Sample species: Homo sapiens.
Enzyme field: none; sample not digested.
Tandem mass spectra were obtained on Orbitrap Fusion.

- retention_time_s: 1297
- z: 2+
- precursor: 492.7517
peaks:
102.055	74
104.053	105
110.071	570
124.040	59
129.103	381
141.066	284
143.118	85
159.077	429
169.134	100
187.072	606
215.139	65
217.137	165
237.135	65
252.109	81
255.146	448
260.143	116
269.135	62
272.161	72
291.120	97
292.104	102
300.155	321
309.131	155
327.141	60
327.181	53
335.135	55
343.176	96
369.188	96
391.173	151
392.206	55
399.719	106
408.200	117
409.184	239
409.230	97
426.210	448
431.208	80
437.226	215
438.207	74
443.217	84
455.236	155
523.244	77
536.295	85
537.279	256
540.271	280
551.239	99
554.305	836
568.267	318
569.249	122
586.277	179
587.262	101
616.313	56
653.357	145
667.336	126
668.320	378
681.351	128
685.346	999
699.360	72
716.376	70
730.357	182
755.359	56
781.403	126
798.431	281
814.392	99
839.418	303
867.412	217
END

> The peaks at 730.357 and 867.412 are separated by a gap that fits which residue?
The residue mass of histidine (H) is 137.059, which matches the gap of 137.055.

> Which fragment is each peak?
y2 +HV 255.146, y3 +N 369.188, y4 +G 426.210, y5 +K 554.305, y6 +M 685.346, y6(2+) 343.176, y7 +I 798.431, y7(2+) 399.719, b2 +GE 187.072, b3 +I 300.155, b6 +MKG 616.313, b7 +N 730.357, b8 +H 867.412, y2-H2O 237.135, y4-H2O 408.200, y4-NH3 409.184, y5-NH3 537.279, y6-NH3 668.320, y7-NH3 781.403, y8-H2O(2+) 455.236, a2 159.077, a3 272.161, a8 839.418, internal NH 252.109, internal MK 260.143, internal GNH 309.131, internal MKGN 431.208, internal KGNH 437.226, imm(E) 102.055, imm(M) 104.053, imm(H) 110.071

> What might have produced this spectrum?
GEIMKGNHV [very strong, 99%]